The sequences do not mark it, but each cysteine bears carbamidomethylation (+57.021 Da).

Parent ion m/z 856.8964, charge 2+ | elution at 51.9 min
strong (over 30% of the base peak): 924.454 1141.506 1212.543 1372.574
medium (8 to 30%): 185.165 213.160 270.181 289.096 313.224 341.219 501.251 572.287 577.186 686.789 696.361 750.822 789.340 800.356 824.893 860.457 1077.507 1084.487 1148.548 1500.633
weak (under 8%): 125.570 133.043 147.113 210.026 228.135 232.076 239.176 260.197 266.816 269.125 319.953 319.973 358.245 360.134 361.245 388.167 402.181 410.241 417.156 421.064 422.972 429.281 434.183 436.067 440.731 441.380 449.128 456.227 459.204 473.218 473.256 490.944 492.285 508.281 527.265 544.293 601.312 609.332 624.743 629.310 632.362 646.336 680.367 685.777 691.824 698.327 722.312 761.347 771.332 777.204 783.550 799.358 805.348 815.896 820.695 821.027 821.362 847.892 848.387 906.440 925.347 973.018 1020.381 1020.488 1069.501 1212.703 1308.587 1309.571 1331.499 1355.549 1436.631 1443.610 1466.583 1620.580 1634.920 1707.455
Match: LVGACAGCPMSTM[Oxidation]TLK (very high)
PTMs: oxidation on M13
Formula: C69H121N19O23S4
Calculated monoisotopic mass: 1711.7766 Da
Precursor error: +1.0 ppm
Matched intensity: 79%
Backbone bonds with an ion: 14 of 15
Protein match: NifU protein, homolog (cbdbA1730, A0A916NWB4)
Taxon: Dehalococcoides mccartyi
Observed mass: 1711.778 Da
Order not shown by the fragments: P9-M10
Ion assignments: 133.04 -> imm(C(cam)); 147.11 -> y1; 185.17 -> a2; 213.16 -> b2; 228.14 -> int. VGA; 232.08 -> int. AC; 260.20 -> y2; 270.18 -> b3; 289.10 -> int. GAC; 313.22 -> a4; 341.22 -> b4; 360.13 -> int. GACA; 361.25 -> y3; 388.17 -> int. VGAC; 449.13 -> int. CAGC; 473.26 -> a5; 501.25 -> b5; 508.28 -> y4; 544.29 -> a6; 572.29 -> b6; 601.31 -> a7; 609.33 -> y5; 629.31 -> b7; 632.36 -> y6-CH4SO; 686.79 -> y12(2+); 696.36 -> y6; 722.31 -> y13(2+); 750.82 -> y14(2+); 761.35 -> a8; 771.33 -> b8-H2O; 789.34 -> b8; 800.36 -> y15(2+); 824.89 -> precursor-CH4SO(2+); 847.89 -> precursor-H2O(2+); 848.39 -> precursor-NH3(2+); 860.46 -> y8-CH4SO; 906.44 -> y8-H2O; 924.45 -> y8; 1020.49 -> y9-CH4SO; 1077.51 -> y10-CH4SO; 1084.49 -> y9; 1141.51 -> y10; 1148.55 -> y11-CH4SO; 1212.54 -> y11; 1355.55 -> y12-NH3; 1372.57 -> y12; 1436.63 -> y14-CH4SO; 1443.61 -> y13; 1500.63 -> y14

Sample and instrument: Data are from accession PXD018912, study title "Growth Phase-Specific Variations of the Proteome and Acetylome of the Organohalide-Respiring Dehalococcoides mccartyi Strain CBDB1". The sample originates from Dehalococcoides mccartyi CBDB1. Sample conditions: strain: CBDB1; material: cells; medium: carbonate-buffered synthetic medium with acetate, hydrogen and 1,2,3-trichlorobenzene. Protein digestion was performed with trypsin.